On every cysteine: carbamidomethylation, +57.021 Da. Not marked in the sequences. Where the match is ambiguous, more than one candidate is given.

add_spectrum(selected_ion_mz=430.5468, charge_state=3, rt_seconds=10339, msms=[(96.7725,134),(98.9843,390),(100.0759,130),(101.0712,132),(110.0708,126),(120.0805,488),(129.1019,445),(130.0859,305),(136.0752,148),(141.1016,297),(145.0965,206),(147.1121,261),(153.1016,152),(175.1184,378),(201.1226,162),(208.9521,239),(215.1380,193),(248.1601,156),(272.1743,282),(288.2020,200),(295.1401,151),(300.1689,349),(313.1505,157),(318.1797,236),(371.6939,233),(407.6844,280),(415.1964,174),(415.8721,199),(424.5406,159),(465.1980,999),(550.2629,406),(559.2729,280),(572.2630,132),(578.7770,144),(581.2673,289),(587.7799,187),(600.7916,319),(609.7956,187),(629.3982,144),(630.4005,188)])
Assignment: ATLVIYDDLTK plus a calcium ion in place of two protons (+37.947 Da), site not determined 0.35; other 0.65
Neutral mass: 1288.619 Da
Annotated peaks: 147.1121 is y1, 248.1601 is y2, 559.2729 is y9(2+), 609.7956 is y10(2+), 129.1019 is y1-H2O, 130.0859 is y1-NH3, 550.2629 is y9-H2O(2+), 600.7916 is y10-H2O(2+), 145.0965 is a2, 424.5406 is precursor-H2O(3+), 136.0752 is imm(Y)

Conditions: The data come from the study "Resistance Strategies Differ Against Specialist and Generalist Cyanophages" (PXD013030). Sample details: organism: Synechococcus; treatment: cyanophage infection. Protease for the digest: trypsin. MS instrument: Q Exactive | fragmentation: HCD.